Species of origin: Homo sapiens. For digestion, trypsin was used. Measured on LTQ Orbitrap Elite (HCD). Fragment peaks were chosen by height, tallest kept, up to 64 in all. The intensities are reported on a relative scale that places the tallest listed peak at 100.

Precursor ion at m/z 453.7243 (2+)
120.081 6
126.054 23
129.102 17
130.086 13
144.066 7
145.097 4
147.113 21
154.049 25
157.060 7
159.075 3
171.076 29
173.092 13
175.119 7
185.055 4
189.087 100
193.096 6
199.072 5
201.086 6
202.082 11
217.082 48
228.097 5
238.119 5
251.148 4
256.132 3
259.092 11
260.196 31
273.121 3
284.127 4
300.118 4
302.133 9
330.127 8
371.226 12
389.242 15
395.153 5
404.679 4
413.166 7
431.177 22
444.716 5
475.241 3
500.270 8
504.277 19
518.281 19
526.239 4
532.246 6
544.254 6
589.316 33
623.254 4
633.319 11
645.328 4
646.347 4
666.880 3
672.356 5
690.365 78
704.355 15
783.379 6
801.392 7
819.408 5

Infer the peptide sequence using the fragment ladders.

The precursor appears at m/z 453.7243 with charge 2+; its neutral mass is 905.434 Da.

y series, reading in from the C-terminus, initial value water plus a proton (19.018):
y1 147.113: +128.095 = K
y2 260.196: +113.083 = L/I
y3 389.242: +129.046 = E
y4 518.281: +129.039 = E
y5 589.316: +71.035 = A
y6 690.365: +101.049 = T
y7 819.408: +129.043 = E
Final y -> MH+: 87.03 = S

SETAEELK is the matched peptide, and its calculated mass is 905.434 Da. Note that the steps do not separate L from I.

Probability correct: 99%
Ions assigned: 147.113 is y1 +K, 260.196 is y2 +L, 389.242 is y3 +E, 518.281 is y4 +E, 589.316 is y5 +A, 690.365 is y6 +T, 819.408 is y7 +E, 217.082 is b2 +SE, 129.102 is y1-H2O, 130.086 is y1-NH3, 371.226 is y3-H2O, 500.270 is y4-H2O, 672.356 is y6-H2O, 801.392 is y7-H2O, 199.072 is b2-H2O, 300.118 is b3-H2O, 189.087 is a2, 444.716 is prec-H2O++, 145.097 is int TA-CO, 173.092 is int TA, 201.086 is int AE, 259.092 is int EE, 302.133 is int ETA, 330.127 is int AEE, 431.177 is int ETAE